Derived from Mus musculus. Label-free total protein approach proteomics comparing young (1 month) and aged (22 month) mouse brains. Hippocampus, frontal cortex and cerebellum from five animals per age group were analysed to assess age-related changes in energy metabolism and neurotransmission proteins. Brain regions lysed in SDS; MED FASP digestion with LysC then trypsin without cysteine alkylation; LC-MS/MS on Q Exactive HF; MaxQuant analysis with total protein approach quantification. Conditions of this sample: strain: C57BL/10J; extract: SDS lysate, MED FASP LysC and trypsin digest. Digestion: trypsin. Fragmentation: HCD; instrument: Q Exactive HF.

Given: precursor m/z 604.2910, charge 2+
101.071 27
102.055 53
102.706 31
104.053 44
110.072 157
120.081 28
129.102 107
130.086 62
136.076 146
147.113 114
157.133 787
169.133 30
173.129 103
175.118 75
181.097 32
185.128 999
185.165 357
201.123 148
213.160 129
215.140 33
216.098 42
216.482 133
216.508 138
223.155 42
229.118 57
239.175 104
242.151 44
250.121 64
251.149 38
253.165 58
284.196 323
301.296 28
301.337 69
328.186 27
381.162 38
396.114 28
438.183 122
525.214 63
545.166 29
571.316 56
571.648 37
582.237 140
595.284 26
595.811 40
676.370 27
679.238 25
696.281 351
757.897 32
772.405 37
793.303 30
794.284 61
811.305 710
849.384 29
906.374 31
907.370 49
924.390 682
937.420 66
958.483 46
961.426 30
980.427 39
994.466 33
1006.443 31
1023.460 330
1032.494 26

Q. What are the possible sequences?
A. ALVIDNGSGMCK
ID confidence: near certain, 99%

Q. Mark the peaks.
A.
b2: 185.13
a2: 157.13
y8: 811.31
y9: 924.39
internal LV-CO: 185.17
y7: 696.28
y10: 1023.46
b3: 284.20
internal ID-CO: 201.12
y6: 582.24
internal LV: 213.16
y4: 438.18
y1: 147.11
y1-H2O: 129.10
y2: 250.12
y5: 525.21
y1-NH3: 130.09
y8-NH3: 794.28
internal ID: 229.12
y9-NH3: 907.37
M immonium: 104.05
y3: 381.16
y9-H2O: 906.37
y8-H2O: 793.30
internal VID: 328.19
parent-H2O++: 595.28

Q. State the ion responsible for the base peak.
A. The peak at m/z 185.128 is b2: the first 2 residues (AL), charge 1+.

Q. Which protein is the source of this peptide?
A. Actin, cytoplasmic 2 (Actg1, P63260), residues 7 to 18.